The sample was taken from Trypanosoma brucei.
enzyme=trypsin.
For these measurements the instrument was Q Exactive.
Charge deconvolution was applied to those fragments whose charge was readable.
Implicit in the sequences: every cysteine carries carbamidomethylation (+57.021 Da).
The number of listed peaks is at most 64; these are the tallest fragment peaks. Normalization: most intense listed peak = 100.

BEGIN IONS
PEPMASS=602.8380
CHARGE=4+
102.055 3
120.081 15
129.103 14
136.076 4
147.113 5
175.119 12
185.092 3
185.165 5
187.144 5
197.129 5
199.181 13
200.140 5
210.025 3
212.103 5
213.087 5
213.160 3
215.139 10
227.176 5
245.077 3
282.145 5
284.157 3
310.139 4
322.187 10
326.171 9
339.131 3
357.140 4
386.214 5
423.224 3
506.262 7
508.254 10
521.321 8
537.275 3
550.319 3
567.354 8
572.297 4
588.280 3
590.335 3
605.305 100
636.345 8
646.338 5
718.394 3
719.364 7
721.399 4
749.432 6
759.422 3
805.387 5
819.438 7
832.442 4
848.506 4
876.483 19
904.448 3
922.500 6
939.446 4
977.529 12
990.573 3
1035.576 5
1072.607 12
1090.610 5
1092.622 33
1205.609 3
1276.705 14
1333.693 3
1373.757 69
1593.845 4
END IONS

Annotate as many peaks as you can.
102.055 is immonium E, 120.081 is immonium F, 129.103 is b2++, 175.119 is y1+, 282.145 is internal-PPS, 326.171 is internal-PLD, 521.321 is y4+, 590.335 is y10++, 636.345 is y5+, 749.432 is y6+, 848.506 is y7+, 922.500 is b8+, 1035.576 is b9+, 1092.622 is y9+, 1276.705 is y11+, 1373.757 is y12+

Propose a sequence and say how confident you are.
KKPNPLDELPPSPFVLDAFKR
Confidence: very high

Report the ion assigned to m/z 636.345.
m/z: 636.345 | Ion: y5+ | Description: the last 5 residues (DAFKR), charge 1+

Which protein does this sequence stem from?
Elongation factor 1 gamma, putative (Tb11.01.4750, Q382L7), residues 375 to 395 (shared; other genes: 1).

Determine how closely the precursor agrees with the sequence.
Since the calculated m/z is 602.8389, the error works out to -1.4 ppm.

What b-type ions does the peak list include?
b2, b8 and b9.